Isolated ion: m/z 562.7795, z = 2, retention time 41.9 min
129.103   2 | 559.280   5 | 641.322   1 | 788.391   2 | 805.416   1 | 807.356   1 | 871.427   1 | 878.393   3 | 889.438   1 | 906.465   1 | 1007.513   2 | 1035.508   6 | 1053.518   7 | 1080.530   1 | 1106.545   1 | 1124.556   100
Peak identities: 559.280: b4; 805.416: b6 +VF; 906.465: b7 +T; 1035.508: b8 +E; 641.322: b5-NH3; 788.391: b6-NH3; 889.438: b7-NH3; 1007.513: a8; 1124.556: precursor
Peptide candidates: {"RRMDVFTEA": "very likely"}
Mods: none | Theoretical neutral mass: 1123.5444 Da | Precursor error: +0.0 ppm | Matched intensity: 87% | Bonds covered: 4 of 8 | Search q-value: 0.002 | Protein: Conserved oligomeric Golgi complex subunit 8 (COG8, Q96MW5) | Species: Homo sapiens | Precursor neutral mass: 1123.544 Da

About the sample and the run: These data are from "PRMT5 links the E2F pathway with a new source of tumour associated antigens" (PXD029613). Taxon: Homo sapiens. Conditions of this sample: strain: HCT116; material: colon cancer cells. Measurement was carried out with no protease digestion. Instrument for these spectra: Orbitrap Fusion Lumos.